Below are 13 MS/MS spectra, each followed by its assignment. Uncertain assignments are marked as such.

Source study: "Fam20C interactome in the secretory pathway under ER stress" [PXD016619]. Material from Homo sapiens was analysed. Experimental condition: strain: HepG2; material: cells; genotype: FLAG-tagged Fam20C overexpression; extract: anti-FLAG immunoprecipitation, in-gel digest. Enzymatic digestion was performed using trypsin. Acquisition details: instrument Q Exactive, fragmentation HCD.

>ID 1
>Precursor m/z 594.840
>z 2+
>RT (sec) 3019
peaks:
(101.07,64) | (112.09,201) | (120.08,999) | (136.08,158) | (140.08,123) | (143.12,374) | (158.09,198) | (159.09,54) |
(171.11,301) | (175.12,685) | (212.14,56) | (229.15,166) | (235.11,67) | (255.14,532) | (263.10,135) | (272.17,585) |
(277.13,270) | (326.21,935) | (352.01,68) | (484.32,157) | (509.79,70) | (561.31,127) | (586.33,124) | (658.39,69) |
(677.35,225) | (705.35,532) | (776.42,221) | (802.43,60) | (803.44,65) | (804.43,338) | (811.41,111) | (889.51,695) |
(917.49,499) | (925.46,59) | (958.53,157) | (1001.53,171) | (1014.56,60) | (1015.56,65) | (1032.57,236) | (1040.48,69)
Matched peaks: 175.12 y1, 272.17 y2, 484.32 y4, 509.79 y9++, 171.11 b2, 705.35 b7, 804.43 b8, 1014.56 b10, 158.09 y1-NH3, 255.14 y2-NH3, 1001.53 y9-NH3, 143.12 a2, 677.35 a7, 586.33 p-NH3++, 101.07 imm(Q), 112.09 imm(R-NH3), 1015.56 b10 13C
Best match: AVAQALEVIPR with a sodium ion in place of a proton (+21.982 Da); the site is not settled 0.90
Protein's organism: Homo sapiens

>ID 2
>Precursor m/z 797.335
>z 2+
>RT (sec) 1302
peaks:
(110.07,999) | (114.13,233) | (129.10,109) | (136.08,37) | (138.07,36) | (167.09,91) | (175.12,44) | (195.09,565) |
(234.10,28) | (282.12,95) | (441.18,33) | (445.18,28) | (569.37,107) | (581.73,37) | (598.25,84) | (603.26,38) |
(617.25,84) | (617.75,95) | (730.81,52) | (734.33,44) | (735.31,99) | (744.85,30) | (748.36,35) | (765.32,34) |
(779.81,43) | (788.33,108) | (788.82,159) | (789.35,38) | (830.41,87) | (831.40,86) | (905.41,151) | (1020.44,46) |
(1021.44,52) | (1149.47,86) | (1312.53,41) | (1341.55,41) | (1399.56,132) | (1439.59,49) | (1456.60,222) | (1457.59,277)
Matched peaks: none made
Best match: no peptide assigned

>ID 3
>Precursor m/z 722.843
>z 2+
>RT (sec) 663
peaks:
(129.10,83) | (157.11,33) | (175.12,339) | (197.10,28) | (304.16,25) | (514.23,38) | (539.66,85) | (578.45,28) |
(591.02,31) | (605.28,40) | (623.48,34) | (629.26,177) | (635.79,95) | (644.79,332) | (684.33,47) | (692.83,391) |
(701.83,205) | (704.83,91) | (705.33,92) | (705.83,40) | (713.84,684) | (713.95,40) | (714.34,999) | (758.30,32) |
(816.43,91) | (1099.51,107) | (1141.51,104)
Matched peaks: 175.12 y1, 304.16 y2, 816.43 y6, 514.23 b4, 629.26 b5, 758.30 b6, 1141.51 b9, 635.79 b10++, 157.11 y1-H2O, 713.84 p-H2O++, 714.34 p-NH3++
Best match: YKAEDEVQRER plus a sodium ion in place of a proton (+21.982 Da), site not determined 0.90
Protein's organism: Homo sapiens

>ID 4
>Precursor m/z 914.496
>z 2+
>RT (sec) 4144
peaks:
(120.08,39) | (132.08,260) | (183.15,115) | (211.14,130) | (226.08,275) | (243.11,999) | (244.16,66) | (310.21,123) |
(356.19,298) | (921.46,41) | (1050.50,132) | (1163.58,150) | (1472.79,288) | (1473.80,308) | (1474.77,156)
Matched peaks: 244.16 y2, 921.46 y8, 1050.50 y9, 1472.79 y13, 243.11 b2, 356.19 b3, 226.08 b2-NH3, 183.15 internal LP-CO, 211.14 internal LP, 310.21 internal PLV, 120.08 imm(F), 1473.80 y13 13C
Best match: NQLPLVIEFTEQTAPK 0.90
Molecular formula: C83H134N20O26; Monoisotopic mass: 1826.9778 Da; Protein's organism: Homo sapiens; Specificity: one end was not made by the enzyme

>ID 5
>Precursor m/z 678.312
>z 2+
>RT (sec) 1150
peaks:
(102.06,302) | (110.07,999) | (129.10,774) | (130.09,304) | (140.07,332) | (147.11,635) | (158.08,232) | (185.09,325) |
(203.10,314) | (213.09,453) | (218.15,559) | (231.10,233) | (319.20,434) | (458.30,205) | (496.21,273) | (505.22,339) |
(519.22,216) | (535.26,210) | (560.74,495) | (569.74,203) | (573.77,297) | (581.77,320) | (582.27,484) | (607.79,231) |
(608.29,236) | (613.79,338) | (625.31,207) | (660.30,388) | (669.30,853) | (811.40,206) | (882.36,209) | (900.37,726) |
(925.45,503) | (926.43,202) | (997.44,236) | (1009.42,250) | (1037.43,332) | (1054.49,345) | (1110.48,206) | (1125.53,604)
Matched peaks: none made
Best match: unassigned

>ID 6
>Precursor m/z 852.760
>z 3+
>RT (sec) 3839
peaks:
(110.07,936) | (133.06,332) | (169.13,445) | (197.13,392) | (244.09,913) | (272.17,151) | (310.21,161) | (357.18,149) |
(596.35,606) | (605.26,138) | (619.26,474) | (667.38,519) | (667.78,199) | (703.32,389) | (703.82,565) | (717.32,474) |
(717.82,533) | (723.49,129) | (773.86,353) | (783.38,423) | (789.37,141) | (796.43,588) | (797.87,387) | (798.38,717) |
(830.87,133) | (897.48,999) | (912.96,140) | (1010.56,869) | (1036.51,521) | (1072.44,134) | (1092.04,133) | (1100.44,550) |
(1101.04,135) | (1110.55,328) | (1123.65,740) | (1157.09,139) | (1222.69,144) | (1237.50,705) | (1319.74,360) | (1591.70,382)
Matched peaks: 272.17 y2, 596.35 y5, 667.38 y6, 796.43 y7, 897.48 y8, 1010.56 y9, 1123.65 y10, 1036.51 y18++, 1157.09 y20++, 244.09 b2, 357.18 b3, 1100.44 b9, 1237.50 b10, 619.26 b10++, 667.78 b11++, 717.32 b12++, 773.86 b13++, 1092.04 y19-NH3++, 169.13 internal PV-CO, 197.13 internal PV, 310.21 internal PVL, 110.07 imm(H), 717.82 b12++ 13C
Best match: DQLQTFSEEHPVLLTEAPLNPR plus a sodium ion in place of a proton (+21.982 Da), site not determined 0.90
Protein's organism: Homo sapiens

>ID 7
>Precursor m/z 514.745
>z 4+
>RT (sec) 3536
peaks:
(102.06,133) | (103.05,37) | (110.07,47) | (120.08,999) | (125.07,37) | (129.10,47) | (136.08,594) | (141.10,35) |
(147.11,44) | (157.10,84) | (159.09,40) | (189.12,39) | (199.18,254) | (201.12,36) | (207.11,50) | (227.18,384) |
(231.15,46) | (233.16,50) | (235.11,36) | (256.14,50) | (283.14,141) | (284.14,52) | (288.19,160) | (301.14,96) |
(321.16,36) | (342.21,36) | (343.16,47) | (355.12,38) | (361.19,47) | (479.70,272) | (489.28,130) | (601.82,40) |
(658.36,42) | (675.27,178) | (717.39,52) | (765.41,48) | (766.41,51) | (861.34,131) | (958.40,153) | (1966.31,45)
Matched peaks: 147.11 y1, 321.16 y2, 675.27 y5, 861.34 y6, 958.40 y7, 479.70 y7++, 342.21 b3, 489.28 b4, 717.39 b6, 129.10 y1-H2O, 207.11 internal YA-CO, 235.11 internal YA, 355.12 internal C(cam)GH, 361.19 internal NVF, 102.06 imm(E), 110.07 imm(H), 120.08 imm(F), 136.08 imm(Y), 159.09 imm(W)
Best match: KNVFVEFYAPWC(cam)GHC(pam)K 0.90
Molecular formula: C96H134N24O23S2; Monoisotopic mass: 2054.9495 Da; Protein's organism: Homo sapiens

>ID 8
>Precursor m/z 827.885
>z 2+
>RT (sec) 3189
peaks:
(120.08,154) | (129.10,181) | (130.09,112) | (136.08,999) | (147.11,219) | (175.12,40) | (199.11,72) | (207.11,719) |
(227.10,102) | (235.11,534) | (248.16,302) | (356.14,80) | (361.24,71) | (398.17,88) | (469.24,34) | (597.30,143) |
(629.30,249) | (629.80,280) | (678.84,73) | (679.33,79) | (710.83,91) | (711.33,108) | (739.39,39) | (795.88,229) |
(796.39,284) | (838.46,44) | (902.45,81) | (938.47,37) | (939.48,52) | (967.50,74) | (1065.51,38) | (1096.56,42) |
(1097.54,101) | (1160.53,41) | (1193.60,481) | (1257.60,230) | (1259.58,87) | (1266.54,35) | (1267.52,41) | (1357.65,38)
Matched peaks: 147.11 y1, 248.16 y2, 361.24 y3, 1160.53 y10, 1257.60 y11, 629.30 y11++, 710.83 y12++, 235.11 b2, 398.17 b3, 129.10 y1-H2O, 130.09 y1-NH3, 1096.56 y10-CH4SO, 1193.60 y11-CH4SO, 597.30 y11-CH4SO++, 678.84 y12-CH4SO++, 207.11 a2, 795.88 p-CH4SO++, 120.08 imm(F), 136.08 imm(Y), 629.80 y11++ 13C, 679.33 y12-CH4SO++ 13C, 711.33 y12++ 13C, 796.39 p-CH4SO++ 13C
Best match: SFYPEEVSSM(ox)VLTK, carrying a sodium ion in place of a proton (+21.982 Da) at an undetermined site 0.40; alternatively another sequence or form 0.60

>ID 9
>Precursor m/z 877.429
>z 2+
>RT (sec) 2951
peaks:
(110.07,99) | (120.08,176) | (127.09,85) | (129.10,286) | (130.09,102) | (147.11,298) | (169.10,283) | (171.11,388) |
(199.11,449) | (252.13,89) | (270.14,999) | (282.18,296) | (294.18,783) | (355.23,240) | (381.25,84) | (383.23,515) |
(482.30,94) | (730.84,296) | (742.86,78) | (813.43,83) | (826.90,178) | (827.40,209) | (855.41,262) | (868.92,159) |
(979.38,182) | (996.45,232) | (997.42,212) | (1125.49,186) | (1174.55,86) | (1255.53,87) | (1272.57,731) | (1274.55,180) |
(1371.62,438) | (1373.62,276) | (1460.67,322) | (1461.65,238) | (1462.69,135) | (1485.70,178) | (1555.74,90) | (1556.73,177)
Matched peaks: 147.11 y1, 294.18 y2, 996.45 y8, 1125.49 y9, 1272.57 y10, 1371.62 y11, 742.86 y12++, 1555.74 y13, 826.90 y14++, 199.11 b2, 270.14 b3, 383.23 b4, 482.30 b5, 1460.67 b13, 730.84 b13++, 129.10 y1-H2O, 130.09 y1-NH3, 1255.53 y10-NH3, 252.13 b3-H2O, 171.11 a2, 355.23 a4, 868.92 p-NH3++, 169.10 internal PA, 282.18 internal PAL, 381.25 internal PALV, 110.07 imm(H), 120.08 imm(F), 827.40 y14++ 13C
Best match: TPALVFEHVNNTDFK, carrying a sodium ion in place of a proton (+21.982 Da) at an undetermined site 0.90

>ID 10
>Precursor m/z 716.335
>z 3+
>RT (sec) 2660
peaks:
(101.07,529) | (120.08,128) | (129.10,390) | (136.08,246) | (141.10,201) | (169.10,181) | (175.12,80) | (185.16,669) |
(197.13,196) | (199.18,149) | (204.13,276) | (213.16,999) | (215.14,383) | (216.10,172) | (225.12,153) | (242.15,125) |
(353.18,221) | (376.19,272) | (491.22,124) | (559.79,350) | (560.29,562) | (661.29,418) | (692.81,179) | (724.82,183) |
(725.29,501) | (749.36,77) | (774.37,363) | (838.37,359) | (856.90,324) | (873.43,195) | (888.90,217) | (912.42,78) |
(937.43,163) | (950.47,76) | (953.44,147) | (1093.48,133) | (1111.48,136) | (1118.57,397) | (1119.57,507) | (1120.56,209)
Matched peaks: 175.12 y1, 376.19 y3, 491.22 y4, 725.29 y6, 838.37 y7, 937.43 y8, 724.82 y13++, 888.90 y16++, 1111.48 b10, 661.29 y6-CH4SO, 774.37 y7-CH4SO, 856.90 y16-CH4SO++, 225.12 b2-H2O, 353.18 b3-H2O, 1093.48 b10-H2O, 215.14 a2, 101.07 imm(Q)
Best match: ELQSQISDTSVVLSM(ox)DNSR with a sodium ion in place of a proton (+21.982 Da); the site is not settled 0.90

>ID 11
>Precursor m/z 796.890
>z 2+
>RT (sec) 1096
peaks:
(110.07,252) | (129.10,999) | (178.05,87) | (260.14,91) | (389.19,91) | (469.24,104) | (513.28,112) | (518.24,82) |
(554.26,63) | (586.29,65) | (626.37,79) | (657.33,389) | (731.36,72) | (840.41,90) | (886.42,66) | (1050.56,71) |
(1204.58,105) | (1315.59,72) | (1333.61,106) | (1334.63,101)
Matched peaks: 513.28 y5, 626.37 y6, 1204.58 y11, 731.36 y13++, 260.14 b2, 389.19 b3, 129.10 y1-H2O, 110.07 imm(H)
Best match: MKETAENYLGHTAK 0.90
Molecular formula: C68H109N19O23S; Monoisotopic mass: 1591.7664 Da

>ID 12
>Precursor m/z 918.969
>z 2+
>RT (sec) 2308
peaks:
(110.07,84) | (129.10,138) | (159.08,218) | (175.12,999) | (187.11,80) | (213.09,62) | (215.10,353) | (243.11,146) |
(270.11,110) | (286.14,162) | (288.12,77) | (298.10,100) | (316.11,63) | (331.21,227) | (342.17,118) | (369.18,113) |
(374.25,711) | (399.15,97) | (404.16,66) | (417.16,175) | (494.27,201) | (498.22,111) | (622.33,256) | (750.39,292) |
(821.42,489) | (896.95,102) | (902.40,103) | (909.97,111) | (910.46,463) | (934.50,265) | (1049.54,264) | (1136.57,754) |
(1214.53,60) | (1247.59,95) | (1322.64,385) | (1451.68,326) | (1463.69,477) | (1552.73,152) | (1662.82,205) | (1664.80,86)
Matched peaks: none made
Best match: unassigned

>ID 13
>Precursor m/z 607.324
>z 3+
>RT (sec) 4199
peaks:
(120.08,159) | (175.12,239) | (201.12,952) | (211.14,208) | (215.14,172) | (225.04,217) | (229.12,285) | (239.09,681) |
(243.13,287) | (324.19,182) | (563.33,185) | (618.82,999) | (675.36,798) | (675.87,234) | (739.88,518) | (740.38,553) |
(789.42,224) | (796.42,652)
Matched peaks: 175.12 y1, 563.33 y4, 618.82 y10++, 675.36 y11++, 739.88 y12++, 796.42 y13++, 229.12 b2, 324.19 b3-H2O, 201.12 a2, 211.14 internal LP, 215.14 internal LT, 243.13 internal IE, 120.08 imm(F), 740.38 y12++ 13C
Best match: EVIELPLTNPELFQR with a sodium ion in place of a proton (+21.982 Da) (unlocalised) 0.40; alternatively another sequence or form 0.60